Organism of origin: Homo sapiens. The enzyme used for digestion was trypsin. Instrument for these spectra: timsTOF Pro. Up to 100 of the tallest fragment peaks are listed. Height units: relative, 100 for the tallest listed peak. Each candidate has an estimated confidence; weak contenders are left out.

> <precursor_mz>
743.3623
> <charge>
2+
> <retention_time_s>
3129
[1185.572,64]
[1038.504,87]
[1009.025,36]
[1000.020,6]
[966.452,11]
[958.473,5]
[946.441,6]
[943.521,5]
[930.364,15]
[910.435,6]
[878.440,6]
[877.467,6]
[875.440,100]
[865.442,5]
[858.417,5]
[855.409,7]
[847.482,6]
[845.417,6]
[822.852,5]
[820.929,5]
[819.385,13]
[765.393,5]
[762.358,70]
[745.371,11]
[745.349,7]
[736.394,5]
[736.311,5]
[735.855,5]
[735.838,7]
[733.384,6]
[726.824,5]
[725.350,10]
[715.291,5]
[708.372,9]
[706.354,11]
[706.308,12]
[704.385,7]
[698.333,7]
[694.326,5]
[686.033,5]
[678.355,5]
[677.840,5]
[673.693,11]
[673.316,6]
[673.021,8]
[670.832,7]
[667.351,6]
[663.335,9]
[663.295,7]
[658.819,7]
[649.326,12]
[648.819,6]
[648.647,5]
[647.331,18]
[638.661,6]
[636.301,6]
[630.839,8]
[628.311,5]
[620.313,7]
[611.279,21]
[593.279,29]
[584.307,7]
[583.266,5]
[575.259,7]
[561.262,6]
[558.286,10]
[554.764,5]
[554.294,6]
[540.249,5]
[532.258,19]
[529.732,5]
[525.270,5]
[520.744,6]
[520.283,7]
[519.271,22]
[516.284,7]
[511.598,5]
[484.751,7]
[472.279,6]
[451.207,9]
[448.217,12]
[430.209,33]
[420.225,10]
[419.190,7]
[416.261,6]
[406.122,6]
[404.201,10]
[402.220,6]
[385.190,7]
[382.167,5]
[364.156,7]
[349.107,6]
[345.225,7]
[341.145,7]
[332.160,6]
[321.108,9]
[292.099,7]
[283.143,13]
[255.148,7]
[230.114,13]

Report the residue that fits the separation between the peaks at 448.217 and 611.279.
The spacing of 163.062 matches tyrosine (Y), whose residue mass is 163.063.

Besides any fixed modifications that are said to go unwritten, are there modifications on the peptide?
Yes, as follows: propionamide on C10.

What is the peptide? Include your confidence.
#1 AGTAFYIDQC(pam)AVR: secure

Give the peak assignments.
230.114	b3
283.143	b4-H2O
345.225	y3
420.225	a5
430.209	b5-H2O
448.217	b5
519.271	y4
611.279	b6
647.331	y5
706.354	b7-H2O
762.358	y6
858.417	y7-NH3
875.440	y7
1038.504	y8
1185.572	y9

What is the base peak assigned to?
mz=875.440; ion=y7; description=the last 7 residues (IDQCAVR), charge 1+

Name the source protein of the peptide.
von Willebrand factor A domain-containing protein 8 (VWA8, A3KMH1), residues 153 to 165.

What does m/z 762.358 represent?
mz=762.358; ion=y6; description=the last 6 residues (DQCAVR), charge 1+

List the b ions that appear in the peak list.
b3, b5 and b6.